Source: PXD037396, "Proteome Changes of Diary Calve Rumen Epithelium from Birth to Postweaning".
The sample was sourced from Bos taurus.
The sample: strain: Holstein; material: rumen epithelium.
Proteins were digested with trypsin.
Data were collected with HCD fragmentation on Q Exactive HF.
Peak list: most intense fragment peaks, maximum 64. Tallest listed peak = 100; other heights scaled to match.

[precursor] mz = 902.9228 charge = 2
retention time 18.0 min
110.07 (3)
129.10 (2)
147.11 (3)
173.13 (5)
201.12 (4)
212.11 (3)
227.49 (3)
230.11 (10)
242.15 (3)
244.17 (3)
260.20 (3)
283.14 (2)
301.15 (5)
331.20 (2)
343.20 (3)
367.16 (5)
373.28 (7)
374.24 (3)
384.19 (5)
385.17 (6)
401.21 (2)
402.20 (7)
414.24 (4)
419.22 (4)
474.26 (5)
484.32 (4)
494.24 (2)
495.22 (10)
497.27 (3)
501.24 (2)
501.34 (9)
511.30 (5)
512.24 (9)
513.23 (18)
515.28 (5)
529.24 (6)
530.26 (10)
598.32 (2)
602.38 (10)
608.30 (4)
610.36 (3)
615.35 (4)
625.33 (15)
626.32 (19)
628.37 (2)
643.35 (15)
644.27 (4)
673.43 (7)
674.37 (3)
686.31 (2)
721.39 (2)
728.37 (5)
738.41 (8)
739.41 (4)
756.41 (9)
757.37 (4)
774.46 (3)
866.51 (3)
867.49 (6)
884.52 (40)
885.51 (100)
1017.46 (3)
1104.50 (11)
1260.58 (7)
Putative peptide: SITDQGVSDSSPYHSPK 0.90
Modified residues: none | Molecular formula: C76H117N21O30 | Error: +2.0 ppm | Species: Bos taurus | Residues whose order the peaks leave open: S1-I2, T3-Q5, G6-V7, D9-S11, P12-H14
Assigned peaks: 110.07 imm. H | 129.10 y1-H2O | 147.11 y1 | 173.13 a2 | 201.12 b2 | 244.17 y2 | 331.20 y3 | 686.31 y13-NH3 2+ | 728.37 y6 | 1017.46 y9 | 1104.50 y10 | 1260.58 y12